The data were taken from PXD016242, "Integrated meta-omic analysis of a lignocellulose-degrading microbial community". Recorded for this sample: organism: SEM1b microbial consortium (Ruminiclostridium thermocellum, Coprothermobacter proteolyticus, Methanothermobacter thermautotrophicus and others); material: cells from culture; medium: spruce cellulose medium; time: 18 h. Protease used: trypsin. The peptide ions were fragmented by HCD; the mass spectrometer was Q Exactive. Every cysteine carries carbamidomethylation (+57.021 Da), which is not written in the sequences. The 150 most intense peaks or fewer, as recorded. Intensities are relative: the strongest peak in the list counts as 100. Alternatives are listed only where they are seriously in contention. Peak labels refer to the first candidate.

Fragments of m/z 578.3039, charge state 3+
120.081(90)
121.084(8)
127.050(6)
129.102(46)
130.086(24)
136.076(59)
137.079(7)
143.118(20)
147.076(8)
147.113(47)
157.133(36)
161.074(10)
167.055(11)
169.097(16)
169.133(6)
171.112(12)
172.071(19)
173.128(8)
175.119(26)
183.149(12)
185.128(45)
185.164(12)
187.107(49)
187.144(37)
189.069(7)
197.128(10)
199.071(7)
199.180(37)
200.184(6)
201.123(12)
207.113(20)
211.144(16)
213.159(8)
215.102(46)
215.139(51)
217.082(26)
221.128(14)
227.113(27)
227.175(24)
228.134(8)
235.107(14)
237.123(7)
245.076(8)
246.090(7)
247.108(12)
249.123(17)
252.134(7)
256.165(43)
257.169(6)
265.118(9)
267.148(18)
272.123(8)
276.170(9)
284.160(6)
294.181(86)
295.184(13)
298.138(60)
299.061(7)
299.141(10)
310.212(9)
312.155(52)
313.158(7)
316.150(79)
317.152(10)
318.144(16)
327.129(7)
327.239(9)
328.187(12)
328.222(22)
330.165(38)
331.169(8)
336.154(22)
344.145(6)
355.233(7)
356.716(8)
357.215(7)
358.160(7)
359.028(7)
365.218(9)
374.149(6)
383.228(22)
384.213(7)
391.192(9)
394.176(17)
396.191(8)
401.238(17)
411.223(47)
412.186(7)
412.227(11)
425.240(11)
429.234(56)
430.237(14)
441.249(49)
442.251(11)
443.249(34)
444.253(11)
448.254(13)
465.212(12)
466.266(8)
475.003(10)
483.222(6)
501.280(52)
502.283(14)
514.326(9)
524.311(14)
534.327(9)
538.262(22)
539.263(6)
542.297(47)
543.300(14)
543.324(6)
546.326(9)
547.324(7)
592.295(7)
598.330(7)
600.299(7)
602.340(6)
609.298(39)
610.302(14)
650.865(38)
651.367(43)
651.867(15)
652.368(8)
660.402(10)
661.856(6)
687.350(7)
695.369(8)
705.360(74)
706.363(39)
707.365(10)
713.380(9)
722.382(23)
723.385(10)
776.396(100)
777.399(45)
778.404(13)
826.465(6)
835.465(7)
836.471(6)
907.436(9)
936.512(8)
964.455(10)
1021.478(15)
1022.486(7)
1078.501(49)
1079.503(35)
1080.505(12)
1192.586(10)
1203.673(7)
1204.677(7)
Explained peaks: 147.113 = y1 | 294.181 = y2 | 441.249 = y3 | 221.128 = y3++ | 542.297 = y4 | 705.360 = y5 | 776.396 = y6 | 907.436 = y7 | 964.455 = y8 | 1021.478 = y9 | 1078.501 = y10 | 215.102 = b2 | 316.150 = b3 | 429.234 = b4 | 826.465 = b9 | 129.102 = y1-H2O | 130.086 = y1-NH3 | 276.170 = y2-H2O | 687.350 = y5-H2O | 298.138 = b3-H2O | 411.223 = b4-H2O | 524.311 = b5-H2O | 187.107 = a2 | 401.238 = a4 | 143.118 = int IG-CO | 161.074 = int GM-CO | 171.112 = int IG | 172.071 = int GGG | 187.144 = int TL-CO | 189.069 = int GM | 197.128 = int TL-H2O | 199.071 = int DT-H2O | 199.180 = int LI-CO | 207.113 = int AY-CO | 215.139 = int TL | 217.082 = int DT | 227.175 = int LI | 228.134 = int IGG | 235.107 = int AY | 237.123 = int YT-CO | 246.090 = int GGM | 247.108 = int YT-H2O | 249.123 = int TF | 265.118 = int YT | 310.212 = int TLI-H2O | 312.155 = int DTL-H2O | 318.144 = int AYT-H2O | 328.222 = int TLI | 330.165 = int DTL | 336.154 = int AYT | 394.176 = int YTF-H2O | 396.191 = int TFF | 412.186 = int YTF | 443.249 = int DTLI | 483.222 = int AYTF | 120.081 = F immonium | 136.076 = Y immonium | 121.084 = F immonium M+1 | 137.079 = Y immonium M+1 | 200.184 = int LI-CO M+1 | 295.184 = y2 M+1 | 299.141 = b3-H2O M+1 | 313.158 = int DTL-H2O M+1 | 317.152 = b3 M+1 | 331.169 = int DTL M+1 | 412.227 = b4-H2O M+1 | 430.237 = b4 M+1 | 442.251 = y3 M+1 | 444.253 = int DTLI M+1 | 543.300 = y4 M+1 | 706.363 = y5 M+1 | 707.365 = y5 M+2 | 777.399 = y6 M+1 | 778.404 = y6 M+2 | 1022.486 = y9 M+1 | 1079.503 = y10 M+1 | 1080.505 = y10 M+2
Candidate: VDTLIIGGGMAYTFFK 99%
PTMs: none
Monoisotopic mass: 1731.8906 Da
Precursor error: -0.4 ppm
Intensity explained: 67%
Cleavages seen: 13 of 15
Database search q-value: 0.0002
Protein: Phosphoglycerate kinase (pgk, A3DBQ0)
Protein's organism: Acetivibrio thermocellus
Order not fixed by the main ion series: V1-D2